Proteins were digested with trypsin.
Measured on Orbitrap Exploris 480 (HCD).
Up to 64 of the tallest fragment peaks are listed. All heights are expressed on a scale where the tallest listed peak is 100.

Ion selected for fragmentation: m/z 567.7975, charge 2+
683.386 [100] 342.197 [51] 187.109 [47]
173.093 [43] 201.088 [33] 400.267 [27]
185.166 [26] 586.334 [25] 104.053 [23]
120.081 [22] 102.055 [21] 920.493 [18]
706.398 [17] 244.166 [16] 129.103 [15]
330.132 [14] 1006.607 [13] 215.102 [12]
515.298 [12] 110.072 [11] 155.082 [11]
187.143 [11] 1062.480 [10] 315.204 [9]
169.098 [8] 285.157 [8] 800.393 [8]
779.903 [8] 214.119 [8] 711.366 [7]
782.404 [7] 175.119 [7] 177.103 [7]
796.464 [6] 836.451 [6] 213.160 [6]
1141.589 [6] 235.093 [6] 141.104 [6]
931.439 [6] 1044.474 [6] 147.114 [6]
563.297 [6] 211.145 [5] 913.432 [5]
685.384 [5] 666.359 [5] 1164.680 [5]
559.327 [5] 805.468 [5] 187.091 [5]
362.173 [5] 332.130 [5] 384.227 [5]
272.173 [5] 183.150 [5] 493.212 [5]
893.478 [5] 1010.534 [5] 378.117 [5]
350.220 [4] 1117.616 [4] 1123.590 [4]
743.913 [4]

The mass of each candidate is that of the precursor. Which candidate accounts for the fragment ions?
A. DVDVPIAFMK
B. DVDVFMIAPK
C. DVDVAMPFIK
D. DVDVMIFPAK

The answer is B. b and y ions that find a matching peak: 6 for A, 9 for B, 6 for C and 7 for D.

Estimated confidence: 0.99
What each peak is: 104.053 [immonium M], 120.081 [immonium F], 129.103 [y1-H2O], 147.114 [y1], 187.109 [a2], 215.102 [b2], 244.166 [y2], 315.204 [y3], 330.132 [b3], 362.173 [internal-DVF], 493.212 [internal-DVFM], 559.327 [y5], 706.398 [y6], 805.468 [y7], 920.493 [y8]
Probably co-isolated: AEMMDLLYHSAPLLPADKPR [z=4] - 175.119 [y1], 201.088 [b2], 272.173 [y2], 332.130 [b3], 400.267 [y3], 515.298 [y4], 586.334 [y5], 683.386 [y6], 1006.607 [y9], 1164.680 [y11]